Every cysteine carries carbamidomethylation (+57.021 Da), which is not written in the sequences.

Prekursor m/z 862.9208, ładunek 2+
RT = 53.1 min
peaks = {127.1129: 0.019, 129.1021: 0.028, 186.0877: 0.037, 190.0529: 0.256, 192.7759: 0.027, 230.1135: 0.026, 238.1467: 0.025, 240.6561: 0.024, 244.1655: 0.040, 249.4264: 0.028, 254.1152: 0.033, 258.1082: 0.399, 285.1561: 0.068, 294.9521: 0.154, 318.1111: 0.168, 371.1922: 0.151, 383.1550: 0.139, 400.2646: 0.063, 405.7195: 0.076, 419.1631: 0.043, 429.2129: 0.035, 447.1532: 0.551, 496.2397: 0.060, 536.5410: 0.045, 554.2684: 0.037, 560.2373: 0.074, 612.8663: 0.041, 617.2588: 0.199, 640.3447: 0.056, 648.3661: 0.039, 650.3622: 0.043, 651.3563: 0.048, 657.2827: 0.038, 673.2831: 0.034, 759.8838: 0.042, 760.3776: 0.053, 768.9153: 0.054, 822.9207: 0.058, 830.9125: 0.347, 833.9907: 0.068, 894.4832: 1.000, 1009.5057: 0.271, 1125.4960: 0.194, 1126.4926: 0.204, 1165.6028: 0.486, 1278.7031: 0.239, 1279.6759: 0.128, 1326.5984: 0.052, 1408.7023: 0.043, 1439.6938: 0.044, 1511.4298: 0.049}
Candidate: (+42.01)-M(+15.99)QELGVDPFSYRPK, probability 0.99
PTMs: acetylation on the N-terminus and oxidation on M1; Theoretical neutral mass: 1723.8240 Da; Precursor mass error: +1.8 ppm; Bond coverage: 10 of 13; Species: Homo sapiens; Measured neutral mass: 1723.827 Da; Order not shown by the fragments: P8-F9, S10-Y11, P13-K14
Peaks accounted for: 129.1021 (y1-H2O) | 190.0529 (b1) | 230.1135 (int QE-CO) | 244.1655 (y2) | 254.1152 (b2-CH4SO) | 258.1082 (int QE) | 318.1111 (b2) | 371.1922 (int QEL) | 383.1550 (b3-CH4SO) | 400.2646 (y3) | 419.1631 (a3) | 447.1532 (b3) | 496.2397 (b4-CH4SO) | 554.2684 (int FSYR) | 560.2373 (b4) | 617.2588 (b5) | 650.3622 (y5) | 759.8838 (y13-NH3^2) | 894.4832 (y7) | 1009.5057 (y8) | 1165.6028 (y10)

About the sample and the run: The sample originates from Homo sapiens. The peptides come from proteins digested with trypsin. Ions fragmented via HCD.